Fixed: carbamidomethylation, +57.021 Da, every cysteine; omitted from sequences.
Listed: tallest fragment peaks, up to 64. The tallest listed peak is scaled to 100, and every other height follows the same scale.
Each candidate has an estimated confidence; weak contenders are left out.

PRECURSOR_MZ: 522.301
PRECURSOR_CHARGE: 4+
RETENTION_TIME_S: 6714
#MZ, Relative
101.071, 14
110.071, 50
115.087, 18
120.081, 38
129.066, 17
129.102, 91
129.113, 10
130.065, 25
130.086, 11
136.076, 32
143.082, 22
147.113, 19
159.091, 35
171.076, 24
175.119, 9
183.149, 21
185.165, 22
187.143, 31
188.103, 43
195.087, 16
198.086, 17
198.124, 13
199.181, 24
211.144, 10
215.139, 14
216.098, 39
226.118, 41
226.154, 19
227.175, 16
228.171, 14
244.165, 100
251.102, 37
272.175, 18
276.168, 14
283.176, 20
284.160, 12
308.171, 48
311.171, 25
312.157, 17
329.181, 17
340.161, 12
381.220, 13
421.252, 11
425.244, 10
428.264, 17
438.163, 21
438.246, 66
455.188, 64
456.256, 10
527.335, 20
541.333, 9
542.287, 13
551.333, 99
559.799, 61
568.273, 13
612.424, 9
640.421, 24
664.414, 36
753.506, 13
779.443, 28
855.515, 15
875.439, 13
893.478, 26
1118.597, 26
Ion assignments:
- y1+, 147.113
- y2+, 244.165
- y3+, 381.220
- y4+, 438.246
- y5+, 551.333
- y5++, 276.168
- y6+, 664.414
- y7+, 779.443
- y8+, 893.478
- y10+, 1118.597
- y10++, 559.799
- b2+, 216.098
- b3+, 329.181
- b5+, 541.333
- b7+, 855.515
- b7++, 428.264
- y1-H2O+, 129.102
- y1-NH3+, 130.086
- y2-H2O+, 226.154
- b2-H2O+, 198.086
- b3-H2O+, 311.171
- b3-NH3+, 312.157
- b4-NH3+, 425.244
- a2+, 188.103
- internal LP-CO, 183.149
- internal TI-CO, 187.143
- internal GH, 195.087
- internal PQ-CO, 198.124
- internal IL-CO, 199.181
- internal LP, 211.144
- internal TI, 215.139
- internal PQ, 226.118
- internal IL, 227.175
- internal VK, 228.171
- internal LGH, 308.171
- internal PQN, 340.161
- internal LLGH, 421.252
- internal PQND, 455.188
- internal LVKW, 527.335
- internal PQNDL, 568.273
- imm. Q, 101.071
- imm. H, 110.071
- imm. W, 159.091
Peptide: NTILVKWLPQNDLLGHPK (very high)
PTMs: none
Explained intensity: 76%
Backbone bonds with an ion: 13 of 17
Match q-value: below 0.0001
Observed mass: 2085.175 Da

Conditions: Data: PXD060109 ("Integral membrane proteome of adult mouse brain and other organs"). The biological material was derived from Mus musculus. Sample details: genotype: wild type; material: intestine; extract: integral membrane fraction (carbonate-extracted); time: adult. Proteins were subjected to digestion with trypsin.